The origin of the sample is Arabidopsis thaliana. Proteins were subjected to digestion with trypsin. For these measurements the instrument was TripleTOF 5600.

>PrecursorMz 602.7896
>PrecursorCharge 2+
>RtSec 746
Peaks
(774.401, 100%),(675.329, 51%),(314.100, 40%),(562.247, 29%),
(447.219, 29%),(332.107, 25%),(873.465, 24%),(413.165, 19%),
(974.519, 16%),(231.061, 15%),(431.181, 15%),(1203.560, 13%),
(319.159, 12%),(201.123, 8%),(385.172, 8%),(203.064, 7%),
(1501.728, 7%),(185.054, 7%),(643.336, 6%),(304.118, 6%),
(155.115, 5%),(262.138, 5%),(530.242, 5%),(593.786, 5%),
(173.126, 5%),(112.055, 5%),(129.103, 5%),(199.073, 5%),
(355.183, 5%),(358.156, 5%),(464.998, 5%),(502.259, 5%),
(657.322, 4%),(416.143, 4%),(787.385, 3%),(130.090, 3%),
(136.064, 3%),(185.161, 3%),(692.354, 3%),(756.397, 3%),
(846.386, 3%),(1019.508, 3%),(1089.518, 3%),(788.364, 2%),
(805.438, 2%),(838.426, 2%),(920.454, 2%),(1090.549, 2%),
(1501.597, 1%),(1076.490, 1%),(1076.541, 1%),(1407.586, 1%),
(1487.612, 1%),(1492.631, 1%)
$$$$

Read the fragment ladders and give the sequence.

The precursor ion (m/z 602.7896, charge 2+) has a neutral mass of 1203.565 Da.

y fragments, read from the C-terminus, starting with one water and one proton (19.018):
y2 262.138: +243.120 = a gap consistent with D + K, or G + W, or R + S
y3 319.159: +57.021 = G
y 447.219: +128.060 = a gap consistent with Q, or A + G
y 562.247: +115.028 = D
y 675.329: +113.082 = L/I
y 774.401: +99.072 = V
y 873.465: +99.064 = V
y 974.519: +101.054 = T
Step from the last y ion to MH+: 230.05 = possibly D + D

b ladder, starting at 1.007 for a proton, read from the N-terminus:
b2 231.061: +230.054 = possibly D + D
b3 332.107: +101.046 = T
b4 431.181: +99.074 = V
b5 530.242: +99.061 = V
b6 643.336: +113.094 = L/I

Partial sequence: (230.054 Da)TVVLD(128.060 Da)G(243.120 Da). L is written for L/I.

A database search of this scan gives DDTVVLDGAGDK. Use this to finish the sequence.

230.054 = DD (calculated 230.054)
128.060 = GA (calculated 128.059)
243.120 = DK (calculated 243.122)
Peptide mass: 1203.562 Da (calculated).

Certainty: very strong, 99%
Ions assigned:
774.401 y8
675.329 y7
314.100 b3-H2O
562.247 y6
447.219 y5
332.107 b3
873.465 y9
413.165 b4-H2O
974.519 y10
231.061 b2
431.181 b4
319.159 y3
201.123 int(TV)
203.064 a2
643.336 b6
304.118 a3
262.138 y2
530.242 b5
593.786 p-H2O²⁺
173.126 int(TV-CO)
129.103 y1-H2O
657.322 y7-H2O
756.397 y8-H2O